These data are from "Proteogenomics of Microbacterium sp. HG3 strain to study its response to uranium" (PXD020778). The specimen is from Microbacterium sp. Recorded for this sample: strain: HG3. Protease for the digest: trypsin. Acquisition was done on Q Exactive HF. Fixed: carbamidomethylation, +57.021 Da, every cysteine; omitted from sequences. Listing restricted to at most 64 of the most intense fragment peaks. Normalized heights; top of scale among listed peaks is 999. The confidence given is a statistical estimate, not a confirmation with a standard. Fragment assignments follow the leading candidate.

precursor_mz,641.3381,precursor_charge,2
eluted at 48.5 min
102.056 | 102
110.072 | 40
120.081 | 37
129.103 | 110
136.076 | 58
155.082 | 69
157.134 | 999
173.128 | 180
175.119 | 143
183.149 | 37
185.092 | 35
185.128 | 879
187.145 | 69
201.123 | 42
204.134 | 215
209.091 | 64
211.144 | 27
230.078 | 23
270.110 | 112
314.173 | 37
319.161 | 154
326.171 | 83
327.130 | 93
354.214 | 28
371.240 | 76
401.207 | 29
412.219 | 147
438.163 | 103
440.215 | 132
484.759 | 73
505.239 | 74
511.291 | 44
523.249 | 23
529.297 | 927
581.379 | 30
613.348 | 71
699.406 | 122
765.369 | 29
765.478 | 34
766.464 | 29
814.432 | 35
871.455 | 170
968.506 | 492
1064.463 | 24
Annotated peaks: 102.056 -> imm. E | 129.103 -> y1-H2O | 155.082 -> internal PG | 157.134 -> a2 | 183.149 -> internal IP-CO | 185.128 -> b2 | 204.134 -> y2 | 211.144 -> internal IP | 230.078 -> internal GDG | 270.110 -> internal PGD | 314.173 -> b3 | 319.161 -> y3 | 326.171 -> internal PLD | 327.130 -> internal PGDG | 440.215 -> internal PGDGI | 484.759 -> y10 2+ | 511.291 -> y5-H2O | 529.297 -> y5 | 699.406 -> y7 | 814.432 -> y8 | 871.455 -> y9 | 968.506 -> y10
Best candidate: ALEPGDGIPLDGK
Certainty: 99%
Modified residues: none
Calculated monoisotopic mass: 1280.6612 Da
Intensity explained: 78%
Backbone bonds with an ion: 8 of 12
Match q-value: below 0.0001
Neutral mass: 1280.662 Da